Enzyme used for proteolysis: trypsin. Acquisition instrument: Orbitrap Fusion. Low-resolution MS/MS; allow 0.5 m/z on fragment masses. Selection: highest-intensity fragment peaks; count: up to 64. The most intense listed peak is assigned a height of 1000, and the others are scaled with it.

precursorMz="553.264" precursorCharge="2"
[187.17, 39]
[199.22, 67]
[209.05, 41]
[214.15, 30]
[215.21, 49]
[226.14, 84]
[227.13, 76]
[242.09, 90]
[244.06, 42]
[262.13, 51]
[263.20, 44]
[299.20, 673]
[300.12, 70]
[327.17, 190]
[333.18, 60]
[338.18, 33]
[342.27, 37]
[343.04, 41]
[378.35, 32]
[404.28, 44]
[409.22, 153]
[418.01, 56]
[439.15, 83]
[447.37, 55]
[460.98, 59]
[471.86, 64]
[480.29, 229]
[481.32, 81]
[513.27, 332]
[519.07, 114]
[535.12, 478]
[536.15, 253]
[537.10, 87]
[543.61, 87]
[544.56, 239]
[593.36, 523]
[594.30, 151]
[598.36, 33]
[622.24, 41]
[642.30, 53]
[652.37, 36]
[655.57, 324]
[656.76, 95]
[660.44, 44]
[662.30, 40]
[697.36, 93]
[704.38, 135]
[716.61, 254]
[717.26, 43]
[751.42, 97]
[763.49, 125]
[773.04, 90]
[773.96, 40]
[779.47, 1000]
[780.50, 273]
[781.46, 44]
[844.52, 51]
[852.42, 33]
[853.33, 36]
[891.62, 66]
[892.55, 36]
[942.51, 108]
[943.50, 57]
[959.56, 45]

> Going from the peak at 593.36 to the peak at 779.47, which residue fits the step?
With a residue mass of 186.06, glutamate (E) with carbamidomethylation matches the gap of 186.11.

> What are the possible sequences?
- YYE[Carbamidomethyl]LAFDK, 0.90

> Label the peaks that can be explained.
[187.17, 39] ?
[199.22, 67] ?
[209.05, 41] ?
[214.15, 30] ?
[215.21, 49] ?
[226.14, 84] ?
[227.13, 76] ?
[242.09, 90] ?
[244.06, 42] ?
[262.13, 51] y2
[263.20, 44] ?
[299.20, 673] a2
[300.12, 70] ?
[327.17, 190] b2
[333.18, 60] ?
[338.18, 33] ?
[342.27, 37] ?
[343.04, 41] ?
[378.35, 32] ?
[404.28, 44] ?
[409.22, 153] y3
[418.01, 56] ?
[439.15, 83] ?
[447.37, 55] ?
[460.98, 59] ?
[471.86, 64] y7^2
[480.29, 229] y4
[481.32, 81] y4 13C
[513.27, 332] b3
[519.07, 114] ?
[535.12, 478] ?
[536.15, 253] ?
[537.10, 87] ?
[543.61, 87] ?
[544.56, 239] parent-H2O^2
[593.36, 523] y5
[594.30, 151] y5 13C
[598.36, 33] a4
[622.24, 41] ?
[642.30, 53] ?
[652.37, 36] ?
[655.57, 324] ?
[656.76, 95] ?
[660.44, 44] ?
[662.30, 40] ?
[697.36, 93] b5
[704.38, 135] ?
[716.61, 254] ?
[717.26, 43] ?
[751.42, 97] ?
[763.49, 125] ?
[773.04, 90] ?
[773.96, 40] ?
[779.47, 1000] y6
[780.50, 273] y6 13C
[781.46, 44] ?
[844.52, 51] b6
[852.42, 33] ?
[853.33, 36] ?
[891.62, 66] ?
[892.55, 36] ?
[942.51, 108] y7
[943.50, 57] y7 13C
[959.56, 45] b7

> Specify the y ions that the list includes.
y2, y3, y4, y5, y6 and y7.

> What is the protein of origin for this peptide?
Actin-related protein 7 (ARP7, Q12406), residues 123 to 130.